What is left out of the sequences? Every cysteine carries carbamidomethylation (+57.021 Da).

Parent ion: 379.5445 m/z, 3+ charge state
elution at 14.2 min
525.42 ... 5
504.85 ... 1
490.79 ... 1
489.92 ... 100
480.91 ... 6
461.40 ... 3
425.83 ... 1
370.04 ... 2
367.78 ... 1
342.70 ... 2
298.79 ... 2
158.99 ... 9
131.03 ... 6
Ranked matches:
1) SAGSTHPVRPK 0.90
PTMs: none
Formula: C48H81N17O15
Theoretical neutral mass: 1135.6098 Da
Intensity explained: 93%
Backbone bonds with an ion: 3 of 10
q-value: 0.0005
Order not fixed by the main ion series: S4-K11
Peak annotations: 461.40 -> y8(2+); 489.92 -> y9(2+); 525.42 -> y10(2+); 158.99 -> b2; 480.91 -> y9-18(2+); 131.03 -> a2

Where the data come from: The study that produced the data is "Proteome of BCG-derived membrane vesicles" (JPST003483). The sample was taken from Mycobacterium tuberculosis variant bovis BCG. The peptides result from digestion with trypsin. Measured on LTQ Orbitrap Velos Pro. Expect fragment mass errors of up to 0.5 m/z.